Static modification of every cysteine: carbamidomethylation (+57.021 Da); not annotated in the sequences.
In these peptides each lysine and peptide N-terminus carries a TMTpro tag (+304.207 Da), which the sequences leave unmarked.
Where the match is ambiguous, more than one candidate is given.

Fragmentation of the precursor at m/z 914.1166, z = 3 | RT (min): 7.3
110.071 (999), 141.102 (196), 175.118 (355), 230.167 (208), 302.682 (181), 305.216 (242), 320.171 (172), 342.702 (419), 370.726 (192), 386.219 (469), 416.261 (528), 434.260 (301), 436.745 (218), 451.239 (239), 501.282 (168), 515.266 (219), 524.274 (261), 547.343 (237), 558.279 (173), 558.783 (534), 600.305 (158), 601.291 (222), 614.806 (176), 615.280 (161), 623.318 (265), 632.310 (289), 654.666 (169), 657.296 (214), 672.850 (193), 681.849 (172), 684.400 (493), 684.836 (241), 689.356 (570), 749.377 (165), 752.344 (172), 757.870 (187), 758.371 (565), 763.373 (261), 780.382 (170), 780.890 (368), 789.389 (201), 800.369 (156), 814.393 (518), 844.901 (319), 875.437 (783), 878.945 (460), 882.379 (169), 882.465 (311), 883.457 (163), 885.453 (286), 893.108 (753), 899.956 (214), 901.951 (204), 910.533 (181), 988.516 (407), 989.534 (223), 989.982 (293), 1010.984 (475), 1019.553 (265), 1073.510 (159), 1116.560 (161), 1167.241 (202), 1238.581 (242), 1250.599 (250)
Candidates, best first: {"ELHSEFSEVM[Oxidation]NEIWASDQIR": 0.90}
Mods: oxidation on M10
Mass error: +5.3 ppm
Bond coverage: 12 of 19
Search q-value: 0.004
Protein: Trifunctional enzyme subunit alpha, mitochondrial (HADHA, P40939)
Position in protein: 67-86
Protein's organism: Homo sapiens
Precursor neutral mass: 2739.328 Da
Order taken from the database: E5-F6, S7-E8, M10-E12, A15-D17, Q18-I19
Explained peaks: 175.118 y1 +R; 416.261 y3 +QI; 689.356 y6 +ASD; 875.437 y7 +W; 988.516 y8 +I; 434.260 b1 +E; 547.343 b2 +L; 684.400 b3 +H; 342.702 b3++; 386.219 b4++ +S; 524.274 b6++ +EF; 632.310 b8++ +SE; 681.849 b9++ +V; 600.305 y5-H2O; 601.291 y5-NH3; 882.465 b5-H2O; 515.266 b6-H2O++; 1116.560 b7-H2O; 558.783 b7-H2O++; 672.850 b9-H2O++; 110.071 immonium H; 305.216 tag ion

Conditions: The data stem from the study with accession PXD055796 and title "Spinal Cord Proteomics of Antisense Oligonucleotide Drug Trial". Sample organism: Homo sapiens. Conditions of this sample: run type: fraction series; material: spinal cord tissue; extract: high-pH reversed-phase peptide fraction; fraction: 55. Peptides were produced with trypsin as the protease. Mass spectrometer Orbitrap Astral, fragmentation HCD.